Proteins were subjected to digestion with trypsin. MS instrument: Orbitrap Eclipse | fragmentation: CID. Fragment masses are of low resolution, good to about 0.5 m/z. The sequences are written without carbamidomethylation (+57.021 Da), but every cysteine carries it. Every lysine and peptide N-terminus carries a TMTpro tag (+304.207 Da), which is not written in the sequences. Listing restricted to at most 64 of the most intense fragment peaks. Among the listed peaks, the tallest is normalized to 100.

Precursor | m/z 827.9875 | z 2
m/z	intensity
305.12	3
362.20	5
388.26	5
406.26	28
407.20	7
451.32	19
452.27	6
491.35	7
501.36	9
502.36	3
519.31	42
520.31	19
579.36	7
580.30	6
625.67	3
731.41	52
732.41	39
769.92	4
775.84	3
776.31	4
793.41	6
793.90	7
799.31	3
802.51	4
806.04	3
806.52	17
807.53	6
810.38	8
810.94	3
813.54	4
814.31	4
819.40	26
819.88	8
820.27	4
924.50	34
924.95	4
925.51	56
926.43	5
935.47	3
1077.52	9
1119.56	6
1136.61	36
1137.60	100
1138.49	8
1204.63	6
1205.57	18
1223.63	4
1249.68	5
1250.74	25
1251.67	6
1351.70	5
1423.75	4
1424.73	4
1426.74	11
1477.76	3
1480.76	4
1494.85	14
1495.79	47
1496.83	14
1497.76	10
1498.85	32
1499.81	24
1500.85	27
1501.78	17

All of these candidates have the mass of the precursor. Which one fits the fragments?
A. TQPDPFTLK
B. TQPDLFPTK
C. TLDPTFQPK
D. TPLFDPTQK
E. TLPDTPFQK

E; TLPDTPFQK. Matched b and y ion counts: 6 for A, 5 for B, 9 for C, 7 for D and 11 for E.

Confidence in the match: 99%
Peaks accounted for: y1 +K = 451.32, y2 +Q = 579.36, y5 +TPF = 924.50, y7 +PD = 1136.61, y8 +L = 1249.68, b1 +T = 406.26, b2 +L = 519.31, b4 +PD = 731.41, b8 = 1204.63, y4-NH3 = 806.52, y7-NH3 = 1119.56, b2-H2O = 501.36, a2 = 491.35, b1 iso1 = 407.20, y1 iso1 = 452.27, b2-H2O iso1 = 502.36, y4-NH3 iso1 = 807.53